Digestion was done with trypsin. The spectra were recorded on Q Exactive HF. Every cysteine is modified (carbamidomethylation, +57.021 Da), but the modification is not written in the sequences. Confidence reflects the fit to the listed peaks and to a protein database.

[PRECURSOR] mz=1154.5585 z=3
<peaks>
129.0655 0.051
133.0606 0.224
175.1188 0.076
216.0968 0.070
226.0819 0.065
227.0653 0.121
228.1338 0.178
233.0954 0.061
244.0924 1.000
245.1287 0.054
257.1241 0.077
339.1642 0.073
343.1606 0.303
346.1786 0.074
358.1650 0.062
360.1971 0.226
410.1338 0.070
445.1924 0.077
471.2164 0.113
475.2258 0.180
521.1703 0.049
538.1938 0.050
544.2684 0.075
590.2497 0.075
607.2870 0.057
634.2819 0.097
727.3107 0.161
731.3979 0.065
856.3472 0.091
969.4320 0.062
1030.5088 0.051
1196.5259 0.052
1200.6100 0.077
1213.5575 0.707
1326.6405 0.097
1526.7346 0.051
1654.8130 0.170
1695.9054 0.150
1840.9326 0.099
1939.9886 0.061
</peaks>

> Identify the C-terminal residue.
Arginine (R).

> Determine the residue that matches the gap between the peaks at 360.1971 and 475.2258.
With a residue mass of 115.0269, aspartate (D) matches the gap of 115.0287.

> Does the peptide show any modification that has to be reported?
No.

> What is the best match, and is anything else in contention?
DQVQYMDVSTQQVVSVGASLIPFLEHDDANR (high)

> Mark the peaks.
175.1188 y1 +R
360.1971 y3 +AN
475.2258 y4 +D
590.2497 y5 +D
727.3107 y6 +H
856.3472 y7 +E
969.4320 y8 +L
1213.5575 y10 +PF
607.2870 y10++
1326.6405 y11 +I
1654.8130 y15
1840.9326 y17 +SV
1939.9886 y18 +V
244.0924 b2 +DQ
343.1606 b3 +V
471.2164 b4 +Q
634.2819 b5 +Y
1196.5259 y10-NH3
226.0819 b2-H2O
227.0653 b2-NH3
216.0968 a2
129.0655 internal-GA
228.1338 internal-QV
245.1287 internal-PF
257.1241 internal-QQ
538.1938 internal-QYMD

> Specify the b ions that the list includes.
b2, b3, b4 and b5.